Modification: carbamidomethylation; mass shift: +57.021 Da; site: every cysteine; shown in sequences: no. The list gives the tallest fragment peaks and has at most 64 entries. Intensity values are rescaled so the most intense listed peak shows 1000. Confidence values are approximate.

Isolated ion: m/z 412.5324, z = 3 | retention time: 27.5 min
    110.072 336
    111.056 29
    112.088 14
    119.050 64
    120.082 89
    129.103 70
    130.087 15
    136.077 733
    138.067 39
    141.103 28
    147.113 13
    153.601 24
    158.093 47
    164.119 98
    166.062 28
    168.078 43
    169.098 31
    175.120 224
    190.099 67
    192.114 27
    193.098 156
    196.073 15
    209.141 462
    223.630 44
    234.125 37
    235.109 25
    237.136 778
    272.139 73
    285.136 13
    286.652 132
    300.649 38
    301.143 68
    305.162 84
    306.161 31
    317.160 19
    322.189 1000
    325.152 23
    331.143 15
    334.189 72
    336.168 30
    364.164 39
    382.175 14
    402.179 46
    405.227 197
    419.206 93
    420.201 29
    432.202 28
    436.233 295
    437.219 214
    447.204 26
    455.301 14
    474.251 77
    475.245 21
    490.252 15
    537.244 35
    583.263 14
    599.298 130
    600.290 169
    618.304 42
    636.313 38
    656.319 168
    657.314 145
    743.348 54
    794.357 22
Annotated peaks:
mz,ion
175.120,y1
322.189,y2
436.233,y3
599.298,y4
656.319,y5
743.348,y6
301.143,y8+++
237.136,b2
334.189,b3
405.227,b4
636.313,b7
158.093,y1-NH3
305.162,y2-NH3
419.206,y3-NH3
474.251,b5-H2O
618.304,b7-H2O
209.141,a2
141.103,internal-PA-CO
169.098,internal-PA
110.072,imm. H
112.088,imm. R-NH3
120.082,imm. F
136.077,imm. Y
Candidate: HVPASSGYNFR at M+1 0.55; HVPASSGYN[Deamidated]FR 0.35
A deamidated peptide is hard to tell from a heavier isotope of the unmodified one.
Source protein: P2X purinoceptor 2 (P2RX2, Q9UBL9)
Organism: Homo sapiens
Measured neutral mass: 1234.575 Da (M+1 peak)

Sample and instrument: The origin of the sample is Homo sapiens. Protease for the digest: trypsin. Fragmentation | HCD.